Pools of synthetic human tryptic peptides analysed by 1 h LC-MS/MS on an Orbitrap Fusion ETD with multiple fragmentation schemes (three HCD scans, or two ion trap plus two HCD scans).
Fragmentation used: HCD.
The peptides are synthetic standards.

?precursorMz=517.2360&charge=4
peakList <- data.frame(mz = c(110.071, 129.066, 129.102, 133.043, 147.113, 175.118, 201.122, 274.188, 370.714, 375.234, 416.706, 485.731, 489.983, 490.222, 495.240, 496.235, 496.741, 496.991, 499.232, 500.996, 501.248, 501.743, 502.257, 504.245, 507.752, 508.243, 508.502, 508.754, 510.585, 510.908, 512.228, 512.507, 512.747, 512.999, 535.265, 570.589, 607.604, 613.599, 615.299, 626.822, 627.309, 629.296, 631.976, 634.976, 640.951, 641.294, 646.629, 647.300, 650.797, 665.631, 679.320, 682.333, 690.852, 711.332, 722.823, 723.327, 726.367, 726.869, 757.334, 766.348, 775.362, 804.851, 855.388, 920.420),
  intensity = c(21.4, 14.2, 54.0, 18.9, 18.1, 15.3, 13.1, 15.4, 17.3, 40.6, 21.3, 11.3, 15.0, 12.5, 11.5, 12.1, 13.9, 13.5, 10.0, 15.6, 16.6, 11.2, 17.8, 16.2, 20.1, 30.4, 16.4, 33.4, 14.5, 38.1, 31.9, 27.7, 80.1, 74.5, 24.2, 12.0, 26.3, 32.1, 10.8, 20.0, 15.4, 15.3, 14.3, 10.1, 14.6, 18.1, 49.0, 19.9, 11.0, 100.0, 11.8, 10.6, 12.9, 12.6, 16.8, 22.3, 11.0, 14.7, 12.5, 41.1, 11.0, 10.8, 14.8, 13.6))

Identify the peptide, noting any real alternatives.
AGVETTC[Carbamidomethyl]KC[Carbamidomethyl]HGVSGSC[Carbamidomethyl]TVR (confidence 0.99)

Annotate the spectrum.
110.071 -> imm(H) | 129.066 -> b2 | 133.043 -> imm(C(cam)) | 175.118 -> y1 | 274.188 -> y2 | 375.234 -> y3 | 535.265 -> y4 | 570.589 -> y15^3 | 613.599 -> y16^3 | 646.629 -> y17^3 | 650.797 -> b12^2 | 665.631 -> y18^3 | 679.320 -> y6 | 722.823 -> b14^2 | 723.327 -> b14^2+i | 757.334 -> b15-H2O^2 | 766.348 -> y7 | 804.851 -> y14^2 | 855.388 -> y15^2